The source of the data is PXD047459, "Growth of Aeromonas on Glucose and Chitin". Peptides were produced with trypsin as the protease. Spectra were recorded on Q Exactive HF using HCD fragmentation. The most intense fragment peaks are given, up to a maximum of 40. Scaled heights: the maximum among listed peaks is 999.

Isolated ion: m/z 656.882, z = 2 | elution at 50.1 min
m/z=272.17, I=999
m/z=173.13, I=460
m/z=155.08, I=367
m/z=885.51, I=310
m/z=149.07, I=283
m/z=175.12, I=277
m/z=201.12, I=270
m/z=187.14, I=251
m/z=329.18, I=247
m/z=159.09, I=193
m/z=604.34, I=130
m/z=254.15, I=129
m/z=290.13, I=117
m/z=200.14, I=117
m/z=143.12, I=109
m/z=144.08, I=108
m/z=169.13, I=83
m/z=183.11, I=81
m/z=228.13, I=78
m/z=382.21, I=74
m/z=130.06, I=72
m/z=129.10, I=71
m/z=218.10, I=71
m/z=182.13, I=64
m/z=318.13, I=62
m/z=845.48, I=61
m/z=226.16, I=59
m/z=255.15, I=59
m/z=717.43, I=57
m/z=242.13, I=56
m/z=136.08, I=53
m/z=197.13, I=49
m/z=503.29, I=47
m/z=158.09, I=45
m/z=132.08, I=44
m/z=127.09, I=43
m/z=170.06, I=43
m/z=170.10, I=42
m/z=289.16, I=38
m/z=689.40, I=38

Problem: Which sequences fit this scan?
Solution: TLPGVQITTLGGR
Assignment confidence: 0.99

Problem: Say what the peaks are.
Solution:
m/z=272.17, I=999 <?>
m/z=173.13, I=460 <?>
m/z=155.08, I=367 <?>
m/z=885.51, I=310 <?>
m/z=149.07, I=283 <?>
m/z=175.12, I=277 <y1>
m/z=201.12, I=270 <?>
m/z=187.14, I=251 <a2>
m/z=329.18, I=247 <?>
m/z=159.09, I=193 <?>
m/z=604.34, I=130 <y6>
m/z=254.15, I=129 <?>
m/z=290.13, I=117 <?>
m/z=200.14, I=117 <?>
m/z=143.12, I=109 <?>
m/z=144.08, I=108 <?>
m/z=169.13, I=83 <?>
m/z=183.11, I=81 <?>
m/z=228.13, I=78 <?>
m/z=382.21, I=74 <?>
m/z=130.06, I=72 <?>
m/z=129.10, I=71 <?>
m/z=218.10, I=71 <?>
m/z=182.13, I=64 <?>
m/z=318.13, I=62 <?>
m/z=845.48, I=61 <y8>
m/z=226.16, I=59 <?>
m/z=255.15, I=59 <?>
m/z=717.43, I=57 <y7>
m/z=242.13, I=56 <?>
m/z=136.08, I=53 <?>
m/z=197.13, I=49 <b2-H2O>
m/z=503.29, I=47 <y5>
m/z=158.09, I=45 <y1-NH3>
m/z=132.08, I=44 <?>
m/z=127.09, I=43 <?>
m/z=170.06, I=43 <?>
m/z=170.10, I=42 <?>
m/z=289.16, I=38 <y3>
m/z=689.40, I=38 <?>

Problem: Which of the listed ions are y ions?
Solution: y1, y3, y5, y6, y7 and y8.